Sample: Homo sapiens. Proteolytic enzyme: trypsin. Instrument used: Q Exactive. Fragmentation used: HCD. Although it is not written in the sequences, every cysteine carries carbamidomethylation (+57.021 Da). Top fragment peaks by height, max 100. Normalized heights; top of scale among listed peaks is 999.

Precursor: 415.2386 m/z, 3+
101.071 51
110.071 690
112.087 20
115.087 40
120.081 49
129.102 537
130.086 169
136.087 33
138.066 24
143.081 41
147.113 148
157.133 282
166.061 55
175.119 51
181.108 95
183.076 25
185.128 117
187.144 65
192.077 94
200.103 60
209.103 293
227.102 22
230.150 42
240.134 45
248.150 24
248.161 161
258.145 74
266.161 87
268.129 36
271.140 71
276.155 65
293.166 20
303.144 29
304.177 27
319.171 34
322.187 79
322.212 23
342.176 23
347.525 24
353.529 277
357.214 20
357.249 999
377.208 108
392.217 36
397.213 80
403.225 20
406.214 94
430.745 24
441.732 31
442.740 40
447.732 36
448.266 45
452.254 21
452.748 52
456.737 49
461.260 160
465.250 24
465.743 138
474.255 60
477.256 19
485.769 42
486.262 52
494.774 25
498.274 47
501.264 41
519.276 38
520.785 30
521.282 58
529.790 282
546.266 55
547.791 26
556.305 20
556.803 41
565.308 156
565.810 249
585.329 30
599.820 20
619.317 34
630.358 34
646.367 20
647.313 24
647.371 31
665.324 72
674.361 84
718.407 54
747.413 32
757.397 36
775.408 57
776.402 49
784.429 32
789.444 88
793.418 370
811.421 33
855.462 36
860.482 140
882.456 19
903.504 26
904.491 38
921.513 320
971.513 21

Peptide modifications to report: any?
No, none to report.

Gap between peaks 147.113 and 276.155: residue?
A residue mass of 129.043, that of glutamate (E), matches the observed gap of 129.042.

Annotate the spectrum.
147.113 → y1+
276.155 → y2+
519.276 → y4+
647.371 → y5+
718.407 → y6+
789.444 → y7+
860.482 → y8+
430.745 → y8++
494.774 → y9++
565.810 → y11++
185.128 → b2+
129.102 → y1-H2O+
130.086 → y1-NH3+
258.145 → y2-H2O+
501.264 → y4-H2O+
971.513 → y9-NH3+
485.769 → y9-H2O++
486.262 → y9-NH3++
521.282 → y10-H2O++
556.803 → y11-H2O++
157.133 → a2+
101.071 → imm. Q

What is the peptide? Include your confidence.
IAAQAAAKKDEK, probability 99%
Looks chimeric with: LAHKYRPETK, 3+, precursor 414.90. Ions: y2+ 248.161, b3+ 322.187, y4+ 474.255, y5+ 630.358, y6+ 793.418, y7+ 921.513